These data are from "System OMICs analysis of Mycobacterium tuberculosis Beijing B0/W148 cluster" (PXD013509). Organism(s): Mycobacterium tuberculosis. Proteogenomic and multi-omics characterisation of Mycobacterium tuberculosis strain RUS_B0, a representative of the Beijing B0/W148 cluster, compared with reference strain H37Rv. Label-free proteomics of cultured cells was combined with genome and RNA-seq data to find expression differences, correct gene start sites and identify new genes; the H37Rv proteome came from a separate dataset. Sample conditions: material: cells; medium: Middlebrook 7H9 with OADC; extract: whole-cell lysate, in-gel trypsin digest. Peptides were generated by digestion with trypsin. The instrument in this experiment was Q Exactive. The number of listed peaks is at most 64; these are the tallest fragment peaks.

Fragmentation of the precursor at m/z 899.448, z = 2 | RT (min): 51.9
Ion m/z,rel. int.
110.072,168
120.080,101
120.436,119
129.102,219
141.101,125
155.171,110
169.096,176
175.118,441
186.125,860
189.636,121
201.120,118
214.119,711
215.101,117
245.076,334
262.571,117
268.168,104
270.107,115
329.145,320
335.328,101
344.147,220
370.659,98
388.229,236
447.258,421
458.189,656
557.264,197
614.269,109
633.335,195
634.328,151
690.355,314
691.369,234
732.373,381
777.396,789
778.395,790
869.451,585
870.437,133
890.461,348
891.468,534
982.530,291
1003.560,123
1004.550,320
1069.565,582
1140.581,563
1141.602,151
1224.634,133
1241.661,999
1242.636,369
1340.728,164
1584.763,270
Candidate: NVDEVTASLHNMVAAAR
P(correct): 99%
Chemical formula: C74H124N24O26S | Backbone bonds with an ion: 11 of 16 | From protein: 5-methyltetrahydropteroyltriglutamate--homocysteine methyltransferase (metE, P9WK07) | Location: 738-754 | Precursor neutral mass: 1796.881 Da
Explained peaks: immonium H at 110.072, y1+ at 175.118, a2+ at 186.125, b2+ at 214.119, int VD at 215.101, int DE at 245.076, b3+ at 329.145, int VDE at 344.147, y4+ at 388.229, b4+ at 458.189, b5+ at 557.264, y7+ at 732.373, y8+ at 869.451, precursor-H2O++ at 890.461, y9+ at 982.530, y10+ at 1069.565, y11+ at 1140.581, y12-NH3+ at 1224.634, y12+ at 1241.661, y13+ at 1340.728, y15+ at 1584.763